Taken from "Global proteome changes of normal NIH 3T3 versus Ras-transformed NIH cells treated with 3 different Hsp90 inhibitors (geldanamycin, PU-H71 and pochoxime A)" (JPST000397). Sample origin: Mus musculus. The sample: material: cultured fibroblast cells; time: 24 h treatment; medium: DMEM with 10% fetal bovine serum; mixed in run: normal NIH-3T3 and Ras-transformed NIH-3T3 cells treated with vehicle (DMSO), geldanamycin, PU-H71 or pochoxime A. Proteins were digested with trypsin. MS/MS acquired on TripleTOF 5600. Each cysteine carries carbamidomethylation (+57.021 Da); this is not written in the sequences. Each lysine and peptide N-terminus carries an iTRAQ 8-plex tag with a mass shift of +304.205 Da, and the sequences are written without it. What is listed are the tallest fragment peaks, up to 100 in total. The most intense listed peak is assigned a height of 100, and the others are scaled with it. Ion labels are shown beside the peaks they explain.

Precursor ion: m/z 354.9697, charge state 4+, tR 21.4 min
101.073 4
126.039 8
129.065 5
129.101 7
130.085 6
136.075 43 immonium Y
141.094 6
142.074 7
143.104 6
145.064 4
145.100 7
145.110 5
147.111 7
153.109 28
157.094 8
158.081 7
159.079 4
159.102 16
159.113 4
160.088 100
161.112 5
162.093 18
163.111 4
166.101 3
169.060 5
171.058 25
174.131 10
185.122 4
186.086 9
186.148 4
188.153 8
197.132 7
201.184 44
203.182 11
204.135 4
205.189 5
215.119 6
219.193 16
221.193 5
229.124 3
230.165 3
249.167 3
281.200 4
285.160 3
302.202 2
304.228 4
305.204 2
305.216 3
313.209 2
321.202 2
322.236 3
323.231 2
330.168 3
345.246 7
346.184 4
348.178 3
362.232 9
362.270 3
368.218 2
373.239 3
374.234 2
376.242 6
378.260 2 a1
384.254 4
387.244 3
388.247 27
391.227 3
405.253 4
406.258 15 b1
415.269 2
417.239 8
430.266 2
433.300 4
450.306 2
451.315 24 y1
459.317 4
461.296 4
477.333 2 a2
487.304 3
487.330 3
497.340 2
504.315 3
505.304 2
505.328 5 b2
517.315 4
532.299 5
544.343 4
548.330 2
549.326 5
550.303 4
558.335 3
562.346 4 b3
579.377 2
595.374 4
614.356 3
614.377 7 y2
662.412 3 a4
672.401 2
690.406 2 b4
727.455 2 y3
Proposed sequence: TVGQLYK, probability 99%
PTMs: only the fixed ones; Calculated mass: 1415.8598 Da; Bond coverage: 6 of 6; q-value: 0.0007; Measured neutral mass: 1415.850 Da